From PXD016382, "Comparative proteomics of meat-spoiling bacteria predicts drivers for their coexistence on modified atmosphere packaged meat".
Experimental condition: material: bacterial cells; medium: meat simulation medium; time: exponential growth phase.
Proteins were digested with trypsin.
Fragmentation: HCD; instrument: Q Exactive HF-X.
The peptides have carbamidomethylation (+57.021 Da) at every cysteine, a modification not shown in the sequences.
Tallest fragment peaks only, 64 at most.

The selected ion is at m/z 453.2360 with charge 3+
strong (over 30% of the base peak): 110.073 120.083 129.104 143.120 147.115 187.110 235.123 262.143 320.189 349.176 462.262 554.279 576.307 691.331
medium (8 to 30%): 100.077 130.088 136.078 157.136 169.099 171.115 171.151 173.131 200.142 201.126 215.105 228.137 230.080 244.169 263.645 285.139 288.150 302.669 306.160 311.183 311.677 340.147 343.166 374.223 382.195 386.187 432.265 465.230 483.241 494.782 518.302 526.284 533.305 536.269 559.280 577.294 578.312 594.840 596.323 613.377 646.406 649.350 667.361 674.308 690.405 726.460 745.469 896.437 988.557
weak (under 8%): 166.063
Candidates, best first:
1. APHFTLNN[Deamidated]LSDK	0.55
2. APHFTLN[Deamidated]NLSDK	0.45
Too few site-determining ions to place the modification firmly.
Protein match: Thiol peroxidase (tpx, A0AAW9K8T2)
Organism: Carnobacterium maltaromaticum
Observed mass: 1356.686 Da
Explained peaks under the best match:
m/z 110.073: Imm-H
m/z 120.083: Imm-F
m/z 129.104: y1-H2O
m/z 130.088: y1-NH3
m/z 147.115: y1
m/z 169.099: b2
m/z 173.131: internal LS-CO
m/z 200.142: internal LN-CO
m/z 201.126: internal LS
m/z 228.137: internal LN
m/z 230.080: internal NN[Deamidated]
m/z 235.123: internal PH
m/z 262.143: y2
m/z 285.139: internal HF
m/z 288.150: b3-H2O
m/z 306.160: b3
m/z 343.166: internal LNN[Deamidated]
m/z 349.176: y3
m/z 382.195: internal PHF
m/z 386.187: internal HFT
m/z 462.262: y4
m/z 483.241: internal PHFT
m/z 526.284: a5
m/z 536.269: b5-H2O
m/z 554.279: b5
m/z 559.280: y5-H2O
m/z 577.294: y5
m/z 596.323: internal PHFTL
m/z 649.350: b6-H2O
m/z 667.361: b6
m/z 674.308: y6-NH3
m/z 691.331: y6
m/z 896.437: b8